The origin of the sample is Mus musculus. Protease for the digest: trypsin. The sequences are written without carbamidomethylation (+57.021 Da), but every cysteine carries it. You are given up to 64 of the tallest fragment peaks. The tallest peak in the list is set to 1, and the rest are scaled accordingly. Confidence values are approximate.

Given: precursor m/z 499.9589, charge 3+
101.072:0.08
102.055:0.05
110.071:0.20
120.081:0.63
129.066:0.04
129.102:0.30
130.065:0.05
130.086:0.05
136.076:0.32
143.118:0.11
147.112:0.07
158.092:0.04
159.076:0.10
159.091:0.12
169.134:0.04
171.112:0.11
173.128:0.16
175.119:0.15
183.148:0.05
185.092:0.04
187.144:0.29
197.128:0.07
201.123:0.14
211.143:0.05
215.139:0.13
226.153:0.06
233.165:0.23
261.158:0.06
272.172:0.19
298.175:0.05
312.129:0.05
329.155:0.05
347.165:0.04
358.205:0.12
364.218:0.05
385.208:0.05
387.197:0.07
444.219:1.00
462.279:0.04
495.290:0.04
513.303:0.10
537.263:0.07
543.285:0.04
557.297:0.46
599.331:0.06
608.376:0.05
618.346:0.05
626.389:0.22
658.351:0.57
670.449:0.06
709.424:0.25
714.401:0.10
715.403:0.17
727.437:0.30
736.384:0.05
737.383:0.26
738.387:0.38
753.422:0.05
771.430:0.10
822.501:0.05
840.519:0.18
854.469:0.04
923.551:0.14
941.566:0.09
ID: KPSLSLTLTLGDRP
Estimated confidence: 99%
Chemical formula: C66H116N18O21
Calculated monoisotopic mass: 1496.8562 Da
Share of listed intensity explained: 56%
Cleavages seen: 9 of 13
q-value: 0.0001
Taxon: Mus musculus
Order taken from the database: K1-P2, S3-S5, R13-P14
Peak assignments:
101.072:0.08 ?
102.055:0.05 ?
110.071:0.20 ?
120.081:0.63 ?
129.066:0.04 ?
129.102:0.30 ?
130.065:0.05 ?
130.086:0.05 ?
136.076:0.32 ?
143.118:0.11 LG-CO internal
147.112:0.07 ?
158.092:0.04 ?
159.076:0.10 ?
159.091:0.12 ?
169.134:0.04 ?
171.112:0.11 LG internal
173.128:0.16 SL-CO internal
175.119:0.15 ?
183.148:0.05 ?
185.092:0.04 PS internal
187.144:0.29 LT-CO internal
197.128:0.07 LT-H2O internal
201.123:0.14 SL internal
211.143:0.05 ?
215.139:0.13 LT internal
226.153:0.06 b2
233.165:0.23 ?
261.158:0.06 ?
272.172:0.19 y2
298.175:0.05 PSL internal
312.129:0.05 ?
329.155:0.05 GDR internal
347.165:0.04 ?
358.205:0.12 ?
364.218:0.05 b7++
385.208:0.05 PSLS internal
387.197:0.07 y3
444.219:1.00 y4
462.279:0.04 b9-H2O++
495.290:0.04 b5-H2O
513.303:0.10 b5
537.263:0.07 ?
543.285:0.04 ?
557.297:0.46 y5
599.331:0.06 ?
608.376:0.05 b6-H2O
618.346:0.05 ?
626.389:0.22 b6
658.351:0.57 y6
670.449:0.06 ?
709.424:0.25 b7-H2O
714.401:0.10 ?
715.403:0.17 ?
727.437:0.30 b7
736.384:0.05 ?
737.383:0.26 ?
738.387:0.38 ?
753.422:0.05 y7-H2O
771.430:0.10 y7
822.501:0.05 b8-H2O
840.519:0.18 b8
854.469:0.04 y8-H2O
923.551:0.14 b9-H2O
941.566:0.09 b9